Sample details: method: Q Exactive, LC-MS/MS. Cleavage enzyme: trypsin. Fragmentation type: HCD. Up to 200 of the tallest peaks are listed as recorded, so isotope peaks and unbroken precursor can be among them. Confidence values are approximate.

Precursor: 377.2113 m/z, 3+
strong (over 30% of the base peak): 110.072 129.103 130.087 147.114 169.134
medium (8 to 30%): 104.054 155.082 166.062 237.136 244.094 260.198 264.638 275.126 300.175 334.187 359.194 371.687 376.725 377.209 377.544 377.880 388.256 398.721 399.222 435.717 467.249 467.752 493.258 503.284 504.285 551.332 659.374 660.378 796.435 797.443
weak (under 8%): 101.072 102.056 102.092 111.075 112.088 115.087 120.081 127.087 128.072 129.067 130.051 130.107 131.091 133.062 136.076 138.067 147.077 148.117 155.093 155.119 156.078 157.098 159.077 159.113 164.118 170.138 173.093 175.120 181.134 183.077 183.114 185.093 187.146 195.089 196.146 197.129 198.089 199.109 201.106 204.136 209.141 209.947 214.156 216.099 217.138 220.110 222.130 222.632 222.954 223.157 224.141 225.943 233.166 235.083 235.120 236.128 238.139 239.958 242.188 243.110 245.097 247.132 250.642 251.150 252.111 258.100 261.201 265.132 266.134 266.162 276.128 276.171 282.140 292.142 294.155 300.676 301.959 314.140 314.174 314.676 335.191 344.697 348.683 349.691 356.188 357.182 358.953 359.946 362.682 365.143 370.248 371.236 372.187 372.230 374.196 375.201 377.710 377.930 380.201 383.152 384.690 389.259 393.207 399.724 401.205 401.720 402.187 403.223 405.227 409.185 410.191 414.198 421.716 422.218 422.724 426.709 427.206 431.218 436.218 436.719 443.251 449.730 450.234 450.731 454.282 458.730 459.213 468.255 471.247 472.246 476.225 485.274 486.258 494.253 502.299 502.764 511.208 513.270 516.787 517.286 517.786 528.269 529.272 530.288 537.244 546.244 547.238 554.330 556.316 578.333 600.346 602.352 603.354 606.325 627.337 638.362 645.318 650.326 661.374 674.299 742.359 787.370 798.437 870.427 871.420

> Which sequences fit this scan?
PVHHGVN[Deamidated]QLK
Conf.: high
Other possibilities: none close

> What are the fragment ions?
101.072 is imm(Q), 110.072 is imm(H), 111.075 is imm(H) M+1, 129.103 is y1-18, 130.087 is y1-17, 130.107 is y1-18 M+1, 131.091 is y1-17 M+1, 147.114 is y1, 148.117 is y1 M+1, 157.098 is int GV, 169.134 is a2, 170.138 is a2 M+1, 195.089 is int HG, 197.129 is b2, 209.141 is int VH-28, 216.099 is int N[Deamidated]Q-28, 236.128 is b4^2+, 237.136 is int VH, 238.139 is int VH M+1, 242.188 is y2-18, 244.094 is int N[Deamidated]Q, 245.097 is int N[Deamidated]Q M+1, 247.132 is int HH-28, 260.198 is y2, 261.201 is y2 M+1, 264.638 is b5^2+, 275.126 is int HH, 276.128 is int HH M+1, 294.155 is int HGV, 314.174 is b6^2+, 314.676 is b6^2+ M+1, 334.187 is b3, 335.191 is b3 M+1, 362.682 is b7-18^2+, 370.248 is y3-18, 371.687 is b7^2+, 372.187 is b7^2+ M+1, 374.196 is int VHH, 375.201 is int VHH M+1, 377.209 is precursor^3+, 377.544 is precursor^3+ M+1, 377.880 is precursor^3+ M+2, 388.256 is y3, 389.259 is y3 M+1, 398.721 is y7^2+, 399.222 is y7^2+ M+1, 399.724 is y7^2+ M+2, 409.185 is int HGVN[Deamidated], 410.191 is int HGVN[Deamidated] M+1, 426.709 is b8-18^2+, 427.206 is b8-17^2+, 431.218 is int VHHG, 435.717 is b8^2+, 436.218 is b8^2+ M+1, 436.719 is b8^2+ M+2, 443.251 is a4, 467.249 is y8^2+, 467.752 is y8^2+ M+1, 468.255 is y8^2+ M+2, 471.247 is b4, 485.274 is y4-18, 486.258 is y4-17, 503.284 is y4, 504.285 is y4 M+1, 516.787 is y9^2+, 517.286 is y9^2+ M+1, 517.786 is y9^2+ M+2, 528.269 is b5, 529.272 is b5 M+1, 602.352 is y5, 603.354 is y5 M+1, 627.337 is b6, 659.374 is y6, 660.378 is y6 M+1, 742.359 is b7, 796.435 is y7, 797.443 is y7 M+1, 870.427 is b8

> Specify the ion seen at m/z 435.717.
The peak at m/z 435.717 is the ion b8^2+, which here means the first 8 residues (PVHHGVNQ), charge 2+.

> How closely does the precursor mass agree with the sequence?
The calculated m/z comes out at 377.2086, for an error of +7.1 ppm.

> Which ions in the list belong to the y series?
y1, y2, y3, y4, y5, y6, y7, y8 and y9.

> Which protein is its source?
Large ribosomal subunit protein eL15 (RPL15, P61313), residues 84 to 93.